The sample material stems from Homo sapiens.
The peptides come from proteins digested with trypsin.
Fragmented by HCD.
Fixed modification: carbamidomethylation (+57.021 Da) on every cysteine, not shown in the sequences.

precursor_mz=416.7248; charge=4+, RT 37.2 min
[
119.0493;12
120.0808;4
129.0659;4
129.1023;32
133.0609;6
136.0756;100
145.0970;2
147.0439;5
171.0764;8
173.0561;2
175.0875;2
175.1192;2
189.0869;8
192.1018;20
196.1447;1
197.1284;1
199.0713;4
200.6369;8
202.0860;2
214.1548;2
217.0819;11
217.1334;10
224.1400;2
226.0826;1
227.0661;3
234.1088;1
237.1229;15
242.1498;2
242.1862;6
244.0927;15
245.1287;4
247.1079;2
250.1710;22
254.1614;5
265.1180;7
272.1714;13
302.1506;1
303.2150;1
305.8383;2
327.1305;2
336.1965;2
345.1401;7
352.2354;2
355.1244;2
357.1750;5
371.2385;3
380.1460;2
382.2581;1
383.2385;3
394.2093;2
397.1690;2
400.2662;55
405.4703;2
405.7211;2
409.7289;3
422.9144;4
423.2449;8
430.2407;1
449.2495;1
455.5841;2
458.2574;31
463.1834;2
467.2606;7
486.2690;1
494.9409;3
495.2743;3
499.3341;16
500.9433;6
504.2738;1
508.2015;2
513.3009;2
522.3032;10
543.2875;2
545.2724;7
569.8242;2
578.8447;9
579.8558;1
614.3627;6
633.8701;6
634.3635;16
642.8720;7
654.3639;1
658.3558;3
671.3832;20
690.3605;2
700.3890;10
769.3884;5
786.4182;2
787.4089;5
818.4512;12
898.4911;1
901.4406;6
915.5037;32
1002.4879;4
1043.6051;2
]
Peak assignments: 120.0808 (imm(F)); 129.1023 (y1-H2O+); 136.0756 (imm(Y)); 173.0561 (int GD); 189.0869 (int TD-CO); 197.1284 (int VP); 199.0713 (int TD-H2O); 200.6369 (y3++); 214.1548 (int QL-CO); 217.0819 (int TD); 217.1334 (int PF-CO); 237.1229 (a2+); 242.1498 (int QL); 242.1862 (int LK); 244.0927 (int DQ); 245.1287 (int PF); 247.1079 (b2-H2O+); 250.1710 (y4++); 254.1614 (int PR); 265.1180 (b2+); 302.1506 (int PFG); 303.2150 (y2+); 305.8383 (y8+++); 327.1305 (int TDQ-H2O); 336.1965 (y6++); 345.1401 (int TDQ); 357.1750 (int DQL); 380.1460 (b3+); 382.2581 (y3-H2O+); 383.2385 (y3-NH3+); 400.2662 (y3+); 409.7289 (y7++); 449.2495 (y8-H2O++); 458.2574 (y8++); 467.2606 (y12+++); 499.3341 (y4+); 500.9433 (y13+++); 508.2015 (b4+); 513.3009 (y9-H2O++); 522.3032 (y9++); 578.8447 (y10++); 614.3627 (y5+); 633.8701 (y11-H2O++); 634.3635 (y11-NH3++); 642.8720 (y11++); 671.3832 (y6+); 700.3890 (y12++); 818.4512 (y7+); 915.5037 (y8+); 1043.6051 (y9+)
First choice: YTDQLKPFGDVPRK
P(correct): 99%
Modifications: none; Molecular formula: C76H118N20O22; Calculated mass: 1662.8730 Da; Error: -1.7 ppm; Cleavages seen: 12 of 13; From protein: Glypican-6 (GPC6, Q9Y625); Location: 193-206; Observed mass: 1662.870 Da